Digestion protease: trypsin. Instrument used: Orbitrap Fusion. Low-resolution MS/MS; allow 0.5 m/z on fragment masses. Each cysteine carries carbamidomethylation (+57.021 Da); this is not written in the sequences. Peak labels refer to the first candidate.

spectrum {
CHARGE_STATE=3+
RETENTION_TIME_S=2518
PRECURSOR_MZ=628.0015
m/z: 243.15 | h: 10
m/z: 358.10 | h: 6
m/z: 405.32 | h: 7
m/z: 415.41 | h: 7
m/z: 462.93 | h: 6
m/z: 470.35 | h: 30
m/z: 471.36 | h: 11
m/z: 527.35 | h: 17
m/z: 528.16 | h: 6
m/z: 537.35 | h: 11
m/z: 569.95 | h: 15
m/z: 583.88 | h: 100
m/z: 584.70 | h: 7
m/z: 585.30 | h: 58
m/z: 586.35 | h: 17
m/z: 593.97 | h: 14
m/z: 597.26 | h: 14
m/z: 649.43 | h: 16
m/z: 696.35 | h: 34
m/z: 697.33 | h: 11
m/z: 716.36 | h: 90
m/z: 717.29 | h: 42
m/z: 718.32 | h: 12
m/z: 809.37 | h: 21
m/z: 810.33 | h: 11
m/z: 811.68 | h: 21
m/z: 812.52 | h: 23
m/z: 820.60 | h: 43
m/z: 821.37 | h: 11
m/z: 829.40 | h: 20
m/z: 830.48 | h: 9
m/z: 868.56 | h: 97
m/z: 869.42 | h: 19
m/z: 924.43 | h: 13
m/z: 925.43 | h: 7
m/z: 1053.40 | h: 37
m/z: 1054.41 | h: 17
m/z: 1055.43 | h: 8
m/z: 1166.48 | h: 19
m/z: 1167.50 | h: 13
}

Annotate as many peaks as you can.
{"y_4": 470.35, "y_5": 585.30, "y_6": 716.36, "y_7": 829.40, "y_7++": 415.41, "y_9++": 537.35, "y_10++": 593.97, "y_15++": 820.60, "b_6": 597.26, "b_7": 696.35, "b_8": 809.37, "b_8++": 405.32, "b_9": 924.43, "b_9++": 462.93, "b_10": 1053.40, "b_10++": 527.35, "b_11": 1166.48, "b_11++": 583.88, "b_12++": 649.43, "b_16++": 868.56, "b_2 or y_2-NH3": 243.15, "y_4 13C": 471.36, "y_5 13C": 586.35, "b_7 13C": 697.33, "y_6 13C": 717.29, "b_8 13C": 810.33, "y_7 13C": 830.48, "b_9 13C": 925.43, "b_10 13C": 1054.41, "b_11 13C": 1167.50}

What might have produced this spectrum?
1. IEPADAVIDEIMDPILK (0.99)

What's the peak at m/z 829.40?
m/z: 829.40 | Ion: y_7 | Description: the last 7 residues (IMDPILK), charge 1+

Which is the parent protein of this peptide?
PTS-dependent dihydroxyacetone kinase, dihydroxyacetone-binding subunit DhaK (dhaK_4, A0A6N3ECA4), residues 234 to 250 (not unique: other genes encoding it, 1).